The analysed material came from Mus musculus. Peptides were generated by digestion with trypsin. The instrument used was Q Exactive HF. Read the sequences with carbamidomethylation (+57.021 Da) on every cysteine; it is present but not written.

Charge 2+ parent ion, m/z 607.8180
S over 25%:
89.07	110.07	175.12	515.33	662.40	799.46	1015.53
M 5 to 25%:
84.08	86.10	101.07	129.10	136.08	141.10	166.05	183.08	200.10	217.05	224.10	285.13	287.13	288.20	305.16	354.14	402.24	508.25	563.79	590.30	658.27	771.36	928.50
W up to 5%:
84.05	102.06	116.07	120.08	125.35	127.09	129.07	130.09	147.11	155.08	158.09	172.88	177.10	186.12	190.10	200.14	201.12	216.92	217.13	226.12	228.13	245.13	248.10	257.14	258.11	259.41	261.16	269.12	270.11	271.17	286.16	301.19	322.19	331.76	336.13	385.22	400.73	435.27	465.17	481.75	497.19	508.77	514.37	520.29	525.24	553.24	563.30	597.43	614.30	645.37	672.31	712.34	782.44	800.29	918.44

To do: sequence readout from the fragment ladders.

From precursor m/z 607.8180 and charge 2+, the neutral mass comes to 1213.621 Da.

Start at 19.018 (water plus a proton) and follow the y series from the C-terminus:
y1 175.12: +156.10 = R
y2 288.20: +113.08 = L/I
y3 402.24: +114.04 = N
y4 515.33: +113.09 = L/I
y5 662.40: +147.07 = F
y6 799.46: +137.06 = H
y7 928.50: +129.04 = E
y8 1015.53: +87.03 = S
End of the y ladder to MH+: 199.10 = maybe A + Q; order not shown

For the b series, read from the N-terminus and start from a proton (1.007):
b2 200.10: +199.09 = maybe A + Q; order not shown
b3 287.13: +87.03 = S
b5 553.24: +266.11 = maybe E + H; order not shown

From these steps alone: {199.09}SEHFLNLR. Read L as L or I.

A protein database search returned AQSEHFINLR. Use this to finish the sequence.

199.09: AQ, 199.096 by calculation
Whole peptide: calculated 1213.620 Da, measured 1213.621.

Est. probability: 0.99
Peak identities:
ion	m/z
imm(E-18)	84.05
imm(L/I)	86.10
imm(Q)	101.07
imm(E)	102.06
imm(H)	110.07
imm(F)	120.08
y1-17	158.09
y1	175.12
b2-17	183.08
b2	200.10
IN-28 internal	200.14
IN internal	228.13
HF-28 internal	257.14
FI internal	261.16
b3-18	269.12
b3-17	270.11
y2-17	271.17
HF internal	285.13
b3	287.13
y2	288.20
SEH-18 internal	336.13
SEH internal	354.14
y3-17	385.22
y3	402.24
y4	515.33
b5	553.24
y9-18^2+	563.30
y9-17^2+	563.79
y5-17	645.37
y5	662.40
y6-17	782.44
y6	799.46
y7	928.50
y8	1015.53